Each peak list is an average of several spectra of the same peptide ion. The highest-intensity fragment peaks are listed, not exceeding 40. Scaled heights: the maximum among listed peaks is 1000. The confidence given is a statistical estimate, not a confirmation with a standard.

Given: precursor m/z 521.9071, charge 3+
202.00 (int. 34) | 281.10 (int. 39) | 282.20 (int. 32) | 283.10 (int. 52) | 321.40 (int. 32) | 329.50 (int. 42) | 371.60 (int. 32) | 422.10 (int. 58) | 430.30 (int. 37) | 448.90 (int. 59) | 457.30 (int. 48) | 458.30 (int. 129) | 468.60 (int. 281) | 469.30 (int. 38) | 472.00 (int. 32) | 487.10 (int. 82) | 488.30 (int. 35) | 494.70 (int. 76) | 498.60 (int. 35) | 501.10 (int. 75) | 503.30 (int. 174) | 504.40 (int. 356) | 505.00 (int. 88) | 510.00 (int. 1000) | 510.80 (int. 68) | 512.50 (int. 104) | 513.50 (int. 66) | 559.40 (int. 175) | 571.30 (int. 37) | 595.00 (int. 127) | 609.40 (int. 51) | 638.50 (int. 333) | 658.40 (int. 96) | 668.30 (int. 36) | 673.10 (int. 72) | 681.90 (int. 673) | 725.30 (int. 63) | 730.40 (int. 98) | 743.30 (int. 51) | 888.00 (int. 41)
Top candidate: NSSSAGM(+15.99)AVDGHSVTK, secure
PTMs: oxidation on M7 | Monoisotopic mass: 1562.6995 Da | Explained intensity: 45% | Protein: Ubiquitin-conjugating enzyme E2-20 kDa (ubc11, O00103) | Order taken from the database: N1-S2, A8-V9, H12-S13, V14-K16
Fragment matches: y5 = 571.30, y7 = 743.30, y9++ = 457.30, y11++ = 559.40, y12++ = 595.00, y13++ = 638.50, y14++ = 681.90, b2 = 202.00, b6 = 504.40, b10++ = 468.60, b13++ = 609.40, b6-NH3 = 487.10

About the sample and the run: The origin of the sample is Schizosaccharomyces pombe. These are CID spectra. Fragments were measured at unit resolution, so match them within 0.5 m/z.